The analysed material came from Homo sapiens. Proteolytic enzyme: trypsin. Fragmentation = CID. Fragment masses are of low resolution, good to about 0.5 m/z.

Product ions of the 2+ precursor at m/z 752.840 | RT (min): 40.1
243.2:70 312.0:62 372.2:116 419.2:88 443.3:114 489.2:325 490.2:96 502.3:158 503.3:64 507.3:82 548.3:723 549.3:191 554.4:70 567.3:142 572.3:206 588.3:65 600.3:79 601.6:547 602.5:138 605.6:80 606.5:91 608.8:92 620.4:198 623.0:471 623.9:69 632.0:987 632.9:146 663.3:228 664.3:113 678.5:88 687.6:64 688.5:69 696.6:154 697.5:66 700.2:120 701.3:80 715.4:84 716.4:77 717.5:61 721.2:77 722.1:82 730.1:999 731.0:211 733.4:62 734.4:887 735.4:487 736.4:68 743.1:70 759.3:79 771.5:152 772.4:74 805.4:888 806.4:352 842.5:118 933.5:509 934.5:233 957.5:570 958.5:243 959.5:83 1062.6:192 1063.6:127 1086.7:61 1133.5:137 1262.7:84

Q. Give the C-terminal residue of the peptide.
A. R, arginine.

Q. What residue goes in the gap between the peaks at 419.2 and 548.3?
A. A gap of 129.1 fits glutamate (E), residue mass 129.0.

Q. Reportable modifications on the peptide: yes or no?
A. Affirmative: formylation on S11.

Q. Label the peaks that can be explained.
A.
y3 +S(+27.99)ER 419.2
y4 +E 548.3
y5 +D 663.3
y6 +A 734.4
y7 +A 805.4
y8 +K 933.5
y9 +E 1062.6
y10 +A 1133.5
y10++ 567.3
y11 +E 1262.7
y11++ 632.0
y12++ +E 696.6
b2 +LE 243.2
b3 +E 372.2
b4 +A 443.3
b5 +E 572.3
b7 +KA 771.5
b8 +A 842.5
b9 +D 957.5
b10 +E 1086.7
b11++ +S(+27.99) 601.6
y11-H2O++ 623.0
b5-H2O 554.4
y4 isotope 549.3
y5 isotope 664.3
y6 isotope 735.4
b7 isotope 772.4
y7 isotope 806.4
y8 isotope 934.5
b9 isotope 958.5
y9 isotope 1063.6

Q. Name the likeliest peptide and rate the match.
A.
  LEEAEKAADES(+27.99)ER	fairly confident, 85%

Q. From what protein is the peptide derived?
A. Tropomyosin beta chain (TPM2, P07951), residues 113 to 125; the same sequence is also encoded elsewhere (other genes: 3).

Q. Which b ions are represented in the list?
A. b2, b3, b4, b5, b7, b8, b9, b10 and b11.

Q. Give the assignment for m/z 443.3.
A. The ion b4 gives the peak at m/z 443.3; it corresponds to the first 4 residues (LEEA), charge 1+.

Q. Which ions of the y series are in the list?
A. y3, y4, y5, y6, y7, y8, y9, y10, y11 and y12.